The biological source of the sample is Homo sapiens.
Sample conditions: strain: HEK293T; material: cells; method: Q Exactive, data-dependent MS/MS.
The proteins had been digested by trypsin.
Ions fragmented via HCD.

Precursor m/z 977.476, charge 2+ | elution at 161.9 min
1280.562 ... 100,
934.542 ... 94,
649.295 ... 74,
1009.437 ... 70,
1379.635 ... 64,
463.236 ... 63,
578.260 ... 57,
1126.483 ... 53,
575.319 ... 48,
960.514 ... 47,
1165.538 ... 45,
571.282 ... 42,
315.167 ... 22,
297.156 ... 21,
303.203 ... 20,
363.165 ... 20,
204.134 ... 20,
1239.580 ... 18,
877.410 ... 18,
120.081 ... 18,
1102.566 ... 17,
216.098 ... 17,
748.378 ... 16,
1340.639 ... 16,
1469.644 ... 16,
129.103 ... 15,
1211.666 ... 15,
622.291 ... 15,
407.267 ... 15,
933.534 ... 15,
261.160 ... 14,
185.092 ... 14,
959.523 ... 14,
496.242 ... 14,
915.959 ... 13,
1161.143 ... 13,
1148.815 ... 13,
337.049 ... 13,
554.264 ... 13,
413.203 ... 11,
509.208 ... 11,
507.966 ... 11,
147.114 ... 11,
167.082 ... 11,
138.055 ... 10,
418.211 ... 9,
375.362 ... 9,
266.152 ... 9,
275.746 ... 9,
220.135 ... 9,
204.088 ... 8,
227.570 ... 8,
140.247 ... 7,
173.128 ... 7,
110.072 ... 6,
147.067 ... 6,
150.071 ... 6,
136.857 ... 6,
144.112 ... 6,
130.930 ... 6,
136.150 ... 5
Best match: VSQFLVDGVC[Carbamidomethyl]TVAN[Deamidated]C[Carbamidomethyl]VGK, 99%
Formula: C83H136N22O28S2
Cleavages seen: 11 of 17
Source protein: Spartin (SPART, Q8N0X7)
Residues: 490-507
Protein's organism: Homo sapiens
Residues whose order the peaks leave open: V1-Q3, F4-L5, G8-V9, C10-V12
Labelled peaks:
y1 147.114
y2 204.134
y3 303.203
y4 463.236
y5 578.260
y6 649.295
y9 1009.437
y11 1165.538
y12 1280.562
y13 1379.635
b3 315.167
b5 575.319
y1-H2O 129.103
b3-H2O 297.156
internal SQ 216.098
internal FL 261.160
internal SQF 363.165
F immonium 120.081